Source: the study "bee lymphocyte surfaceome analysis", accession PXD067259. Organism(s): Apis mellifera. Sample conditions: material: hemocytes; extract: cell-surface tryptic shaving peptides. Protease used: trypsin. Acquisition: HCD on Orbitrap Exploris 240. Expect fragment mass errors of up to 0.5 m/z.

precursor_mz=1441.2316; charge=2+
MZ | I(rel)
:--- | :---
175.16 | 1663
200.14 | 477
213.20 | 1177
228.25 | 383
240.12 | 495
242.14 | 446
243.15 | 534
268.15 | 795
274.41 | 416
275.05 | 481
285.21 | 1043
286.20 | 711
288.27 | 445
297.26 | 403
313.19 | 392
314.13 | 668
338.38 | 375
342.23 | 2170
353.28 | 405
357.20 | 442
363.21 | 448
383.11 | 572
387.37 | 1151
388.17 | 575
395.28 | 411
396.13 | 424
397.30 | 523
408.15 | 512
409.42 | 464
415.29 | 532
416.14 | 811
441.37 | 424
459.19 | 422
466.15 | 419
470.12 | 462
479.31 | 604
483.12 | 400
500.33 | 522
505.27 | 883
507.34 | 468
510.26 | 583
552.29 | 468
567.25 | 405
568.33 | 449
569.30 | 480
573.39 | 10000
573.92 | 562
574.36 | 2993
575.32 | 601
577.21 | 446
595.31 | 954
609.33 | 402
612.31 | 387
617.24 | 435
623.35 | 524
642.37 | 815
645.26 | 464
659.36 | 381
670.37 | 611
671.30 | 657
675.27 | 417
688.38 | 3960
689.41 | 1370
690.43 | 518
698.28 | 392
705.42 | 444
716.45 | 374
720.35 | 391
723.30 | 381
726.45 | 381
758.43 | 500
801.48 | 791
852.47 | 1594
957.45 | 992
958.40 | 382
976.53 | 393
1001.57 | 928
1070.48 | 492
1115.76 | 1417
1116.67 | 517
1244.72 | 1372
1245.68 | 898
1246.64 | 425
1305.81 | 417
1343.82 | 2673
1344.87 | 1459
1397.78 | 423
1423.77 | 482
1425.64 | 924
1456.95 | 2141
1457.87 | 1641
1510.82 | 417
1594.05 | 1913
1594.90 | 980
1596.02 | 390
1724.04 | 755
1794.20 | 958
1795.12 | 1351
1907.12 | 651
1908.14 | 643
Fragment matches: 175.16 [y1], 288.27 [y2], 387.37 [y3], 573.39 [y5], 688.38 [y6], 801.48 [y7], 1001.57 [y9], 1115.76 [y10], 1244.72 [y11], 1343.82 [y12], 1456.95 [y13], 1594.05 [y14], 1794.20 [y16], 1907.12 [y17], 1305.81 [y23(2+)], 1425.64 [b13], 670.37 [y6-H2O], 595.31 [b6-H2O], 758.43 [b7-H2O], 957.45 [b9-H2O], 1070.48 [b10-H2O], 1397.78 [a13], 1510.82 [a14], 689.41 [y6+i], 1116.67 [y10+i], 1245.68 [y11+i], 1344.87 [y12+i], 1457.87 [y13+i], 1594.90 [y14+i], 1908.14 [y17+i]
Best match: LGTPDEYAQLAEHIVENSLLN[+0.9840]GEVIR, probable
Elemental formula: C126H201N33O44
Calculated mass: 2880.4505 Da
Precursor mass error: -0.6 ppm
Matched intensity: 51%
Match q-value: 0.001
Order not shown by the fragments: L1-T3, P4-Q9, A11-E12, S18-L19, G22-E23